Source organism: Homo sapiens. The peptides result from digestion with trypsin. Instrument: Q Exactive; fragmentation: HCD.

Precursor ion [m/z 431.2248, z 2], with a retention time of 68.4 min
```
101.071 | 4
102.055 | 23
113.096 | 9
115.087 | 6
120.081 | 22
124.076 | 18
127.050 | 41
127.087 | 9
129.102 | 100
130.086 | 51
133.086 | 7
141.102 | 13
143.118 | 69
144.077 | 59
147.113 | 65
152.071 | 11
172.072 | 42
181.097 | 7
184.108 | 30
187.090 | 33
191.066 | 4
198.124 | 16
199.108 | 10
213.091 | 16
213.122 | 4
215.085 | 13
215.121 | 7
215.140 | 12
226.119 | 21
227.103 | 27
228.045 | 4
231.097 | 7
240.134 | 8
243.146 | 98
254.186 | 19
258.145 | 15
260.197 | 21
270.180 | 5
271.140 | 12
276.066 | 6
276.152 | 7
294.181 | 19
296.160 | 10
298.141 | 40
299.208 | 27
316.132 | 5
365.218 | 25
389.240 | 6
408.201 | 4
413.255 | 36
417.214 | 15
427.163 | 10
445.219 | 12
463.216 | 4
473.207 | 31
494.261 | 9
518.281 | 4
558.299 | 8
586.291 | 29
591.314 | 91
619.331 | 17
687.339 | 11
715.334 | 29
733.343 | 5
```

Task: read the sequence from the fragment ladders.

The precursor, m/z 431.2248 with charge state 2+, has neutral mass 860.435 Da.

The y series is read from the C-terminus and starts from water plus a proton (19.018):
y1 147.113: +128.095 = K
y2 294.181: +147.068 = F
y3 365.218: +71.037 = A
y4 494.261: +129.043 = E
y5 591.314: +97.053 = P
Last y -> MH+ (whole peptide): 270.13 = a gap that may be N + R (this step gives no order)

The b series goes from the N-terminus, and its starting value is a proton (1.007):
b1 172.072: +171.065 = N with the terminal +57.02
b2 271.140: +99.068 = V
b ion 715.334: +444.194 = residues not identified by this step
From the final b ion to the full peptide (MH+, water subtracted): 128.10 = K

[+57.0215]-NVPEAFK matches; calculated mass 860.439 Da.

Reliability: 0.85
Assignments:
129.10 y_1-H2O+
243.15 a_2+
591.31 y_5+
147.11 y_1+
144.08 a_1+
130.09 y_1-NH3+
172.07 b_1+
298.14 internal-PEA
715.33 b_6+
365.22 y_3+
102.06 imm E
120.08 imm F
294.18 y_2+
271.14 b_2+
296.16 y_5++
494.26 y_4+